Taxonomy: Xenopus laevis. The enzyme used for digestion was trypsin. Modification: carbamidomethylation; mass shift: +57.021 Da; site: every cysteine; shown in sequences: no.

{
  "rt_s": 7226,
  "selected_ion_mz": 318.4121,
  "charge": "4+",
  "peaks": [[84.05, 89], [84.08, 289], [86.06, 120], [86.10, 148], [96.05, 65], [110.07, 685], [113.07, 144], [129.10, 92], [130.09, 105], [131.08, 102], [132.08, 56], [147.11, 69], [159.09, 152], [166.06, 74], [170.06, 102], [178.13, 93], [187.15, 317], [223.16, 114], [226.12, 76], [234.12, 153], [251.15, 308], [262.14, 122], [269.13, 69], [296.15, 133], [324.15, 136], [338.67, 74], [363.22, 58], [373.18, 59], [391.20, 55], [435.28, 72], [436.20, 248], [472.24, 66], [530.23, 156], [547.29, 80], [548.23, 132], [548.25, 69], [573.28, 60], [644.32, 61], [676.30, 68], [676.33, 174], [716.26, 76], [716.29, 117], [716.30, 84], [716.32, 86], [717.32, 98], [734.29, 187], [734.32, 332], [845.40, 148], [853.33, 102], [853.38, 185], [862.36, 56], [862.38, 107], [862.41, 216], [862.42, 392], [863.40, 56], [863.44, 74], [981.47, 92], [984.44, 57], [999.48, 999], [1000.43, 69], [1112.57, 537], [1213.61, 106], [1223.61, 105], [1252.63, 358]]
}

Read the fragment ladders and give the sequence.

With m/z 318.4121 and charge 4+, the precursor has a neutral mass of 1269.619 Da.

y ladder, read from the C-terminal end, beginning with water plus a proton (19.018):
y1 147.11: +128.09 = K
y2 262.14: +115.03 = D
y3 391.20: +129.06 = E
y4 547.29: +156.09 = R
y5 676.33: +129.04 = E
y6 862.41: +186.08 = W
y7 999.48: +137.07 = H
y8 1112.57: +113.09 = L/I
y9 1213.61: +101.04 = T
Last y -> MH+ (whole peptide): 57.02 = G

So the match is GTLHWEREDK, and its mass works out to 1269.610 Da. The masses do not tell L from I, so that choice is not read from the ladders.

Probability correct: 0.99
Labelled peaks: 147.11 is y1, 262.14 is y2, 391.20 is y3, 547.29 is y4, 676.33 is y5, 338.67 is y5^2, 226.12 is y5^3, 862.41 is y6, 999.48 is y7, 1112.57 is y8, 1213.61 is y9, 129.10 is y1-18, 130.09 is y1-17, 373.18 is y3-18, 845.40 is y6-17, 981.47 is y7-18, 862.42 is b7-18, 863.44 is b7-17, 131.08 is a2, 223.16 is internal LH-28, 251.15 is internal LH, 296.15 is internal HW-28, 324.15 is internal HW, 472.24 is internal WER, 530.23 is internal ERED, 84.05 is Imm-E-18, 84.08 is Imm-K-17, 86.10 is Imm-L/I, 110.07 is Imm-H, 159.09 is Imm-W